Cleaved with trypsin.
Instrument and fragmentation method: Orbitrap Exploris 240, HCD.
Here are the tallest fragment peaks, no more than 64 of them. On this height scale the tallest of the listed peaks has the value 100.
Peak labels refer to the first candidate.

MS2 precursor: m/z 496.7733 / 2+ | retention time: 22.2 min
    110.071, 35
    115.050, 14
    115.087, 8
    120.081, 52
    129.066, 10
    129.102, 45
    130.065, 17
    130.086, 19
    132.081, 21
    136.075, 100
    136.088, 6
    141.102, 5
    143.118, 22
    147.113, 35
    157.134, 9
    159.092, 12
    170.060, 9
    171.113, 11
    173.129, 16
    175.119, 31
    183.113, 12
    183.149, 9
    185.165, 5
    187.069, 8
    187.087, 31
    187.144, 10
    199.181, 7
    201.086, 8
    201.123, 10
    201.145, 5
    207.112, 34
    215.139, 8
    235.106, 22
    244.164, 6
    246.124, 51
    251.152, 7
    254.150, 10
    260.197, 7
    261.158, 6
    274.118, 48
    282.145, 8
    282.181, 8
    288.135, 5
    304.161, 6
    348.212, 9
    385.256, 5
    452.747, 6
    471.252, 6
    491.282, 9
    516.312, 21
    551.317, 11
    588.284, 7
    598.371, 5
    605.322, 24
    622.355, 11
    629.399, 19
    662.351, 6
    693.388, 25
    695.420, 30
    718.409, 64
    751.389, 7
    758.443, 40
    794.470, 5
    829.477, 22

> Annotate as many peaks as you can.
136.075 (imm. Y), 175.119 (y1), 207.112 (a2), 235.106 (b2), 304.161 (y2), 516.312 (y4), 629.399 (y5), 758.443 (y6), 829.477 (y7)

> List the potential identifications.
YAELVLER, 99%

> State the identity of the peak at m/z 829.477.
The identity of the m/z 829.477 peak is y7: the last 7 residues (AELVLER), charge 1+.

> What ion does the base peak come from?
The peak at m/z 136.075 is imm. Y: the immonium ion of tyrosine.